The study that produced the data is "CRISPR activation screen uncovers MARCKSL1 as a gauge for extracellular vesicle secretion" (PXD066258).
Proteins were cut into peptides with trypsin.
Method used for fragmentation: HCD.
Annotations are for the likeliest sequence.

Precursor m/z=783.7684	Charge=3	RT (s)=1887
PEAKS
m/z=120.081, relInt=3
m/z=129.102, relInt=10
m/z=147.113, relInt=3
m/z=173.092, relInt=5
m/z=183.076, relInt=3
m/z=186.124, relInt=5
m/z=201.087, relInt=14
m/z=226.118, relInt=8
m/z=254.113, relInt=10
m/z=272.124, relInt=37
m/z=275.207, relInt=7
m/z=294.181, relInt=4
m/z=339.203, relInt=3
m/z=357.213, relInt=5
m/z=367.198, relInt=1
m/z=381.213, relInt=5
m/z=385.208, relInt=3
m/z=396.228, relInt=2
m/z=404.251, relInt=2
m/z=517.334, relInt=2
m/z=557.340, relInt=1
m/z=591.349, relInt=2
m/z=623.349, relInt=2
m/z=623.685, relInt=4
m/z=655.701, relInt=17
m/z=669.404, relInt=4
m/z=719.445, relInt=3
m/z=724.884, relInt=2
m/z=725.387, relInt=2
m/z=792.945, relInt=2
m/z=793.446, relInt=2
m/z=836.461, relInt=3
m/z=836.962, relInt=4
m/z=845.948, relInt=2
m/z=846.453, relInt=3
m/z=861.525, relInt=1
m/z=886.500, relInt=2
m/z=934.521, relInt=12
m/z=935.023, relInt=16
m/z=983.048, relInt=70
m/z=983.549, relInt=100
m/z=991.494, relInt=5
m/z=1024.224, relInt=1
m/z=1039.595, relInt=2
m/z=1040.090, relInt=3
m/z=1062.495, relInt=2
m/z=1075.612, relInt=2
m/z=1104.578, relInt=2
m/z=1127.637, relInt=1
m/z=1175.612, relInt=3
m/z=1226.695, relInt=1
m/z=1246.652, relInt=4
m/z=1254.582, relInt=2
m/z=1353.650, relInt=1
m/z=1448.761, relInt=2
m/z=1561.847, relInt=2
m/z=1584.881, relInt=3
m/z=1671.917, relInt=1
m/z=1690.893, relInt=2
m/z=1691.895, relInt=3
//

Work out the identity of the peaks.
129.102: y1-H2O; 147.113: y1; 173.092: a2; 183.076: b2-H2O; 201.087: b2; 254.113: b3-H2O; 272.124: b3; 275.207: y2; 294.181: internal PPV; 357.213: a4; 367.198: b4-H2O; 381.213: internal PPVS; 385.208: b4; 404.251: y3; 517.334: y4; 591.349: internal PPVSPL; 792.945: y14++; 793.446: y14++ isotope; 836.461: y15++; 836.962: y15++ isotope; 934.521: y17++; 935.023: y17++ isotope; 983.048: y18++; 983.549: y18++ isotope; 991.494: y8; 1039.595: y19++; 1040.090: y19++ isotope; 1104.578: y9; 1175.612: y10; 1246.652: y11; 1584.881: y14; 1671.917: y15

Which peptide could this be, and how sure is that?
EAALPPVSPLKAALSEEELEKK
Posterior probability: 99%

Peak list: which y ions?
y1, y2, y3, y4, y8, y9, y10, y11, y14, y15, y17, y18 and y19.

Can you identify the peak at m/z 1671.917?
The peak at m/z 1671.917 is the ion y15, which here means the last 15 residues (SPLKAALSEEELEKK), charge 1+.

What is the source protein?
Eukaryotic translation initiation factor 4 gamma 1 (EIF4G1, Q04637), residues 1224 to 1245.

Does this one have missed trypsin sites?
After K11 and K21; 2 in total.